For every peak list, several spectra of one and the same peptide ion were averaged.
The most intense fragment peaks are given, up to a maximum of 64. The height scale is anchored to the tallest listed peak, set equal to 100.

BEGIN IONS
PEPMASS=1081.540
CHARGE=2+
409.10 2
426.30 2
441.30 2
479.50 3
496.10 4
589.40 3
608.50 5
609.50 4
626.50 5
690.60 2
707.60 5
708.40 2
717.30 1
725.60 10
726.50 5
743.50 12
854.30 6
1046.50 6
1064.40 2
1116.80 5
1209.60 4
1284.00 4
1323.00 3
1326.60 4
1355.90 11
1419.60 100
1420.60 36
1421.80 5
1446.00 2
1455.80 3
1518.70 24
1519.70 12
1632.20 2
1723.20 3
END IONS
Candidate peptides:
1) SLNESIVPLYSELEFFM(+15.99)K [90%]
Monoisotopic mass: 2161.0653 Da
Intensity explained: 74%
Backbone bonds with an ion: 6 of 17
Matched peaks:
  426.30 b4-H2O
  441.30 y3
  626.50 b6-H2O
  717.30 y5
  725.60 b7-H2O
  743.50 b7
  1046.50 y8
  1116.80 b10
  1209.60 y9
  1419.60 y11
  1420.60 y11+i
  1446.00 b13
  1518.70 y12
  1519.70 y12+i

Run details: Biological source: Schizosaccharomyces pombe. Fragmentation | CID. Low-resolution MS/MS; allow 0.5 m/z on fragment masses.